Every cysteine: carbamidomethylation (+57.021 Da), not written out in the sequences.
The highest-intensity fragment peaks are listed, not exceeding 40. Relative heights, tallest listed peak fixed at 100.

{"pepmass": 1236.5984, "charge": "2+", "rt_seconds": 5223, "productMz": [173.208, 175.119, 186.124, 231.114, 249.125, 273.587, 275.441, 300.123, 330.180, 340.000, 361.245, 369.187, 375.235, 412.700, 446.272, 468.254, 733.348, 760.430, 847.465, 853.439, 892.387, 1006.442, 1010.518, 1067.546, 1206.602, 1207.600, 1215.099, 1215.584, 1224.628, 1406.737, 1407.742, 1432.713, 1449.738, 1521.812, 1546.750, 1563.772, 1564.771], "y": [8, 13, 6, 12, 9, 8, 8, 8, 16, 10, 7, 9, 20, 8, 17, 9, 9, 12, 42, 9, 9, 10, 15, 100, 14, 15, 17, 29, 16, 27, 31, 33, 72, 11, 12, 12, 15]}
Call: FTVFDNGQNPQR[Deamidated]GYSTNVASLR
Probability correct: 0.90
Mass error: -0.3 ppm
Protein: Tubby-related protein 1 (TULP1, O00294)
Position in protein: 379-400
Organism: Homo sapiens
Peak labels:
175.119	y1
375.235	y3
446.272	y4
760.430	y7
847.465	y8
1010.518	y9
1067.546	y10
1224.628	y11
1449.738	y13
1563.772	y14
249.125	b2
1206.602	y11-H2O
1207.600	y11-NH3
1432.713	y13-NH3
1546.750	y14-NH3
231.114	b2-H2O
330.180	b3-H2O
892.387	b8-NH3
1564.771	y14 isotope

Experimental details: Biological source: Homo sapiens. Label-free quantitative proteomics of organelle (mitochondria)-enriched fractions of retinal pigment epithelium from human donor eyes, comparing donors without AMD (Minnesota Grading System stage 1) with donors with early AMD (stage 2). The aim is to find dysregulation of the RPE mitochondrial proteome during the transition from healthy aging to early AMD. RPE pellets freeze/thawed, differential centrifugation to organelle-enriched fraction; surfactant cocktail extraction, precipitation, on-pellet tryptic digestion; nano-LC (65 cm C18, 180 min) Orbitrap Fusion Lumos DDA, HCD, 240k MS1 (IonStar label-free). Conditions of this sample: material: retinal pigment epithelium, organelle-enriched fraction; clinical group: early AMD (Minnesota Grading System stage 2). Digestion was done with trypsin. Spectrometer: Orbitrap Fusion Lumos.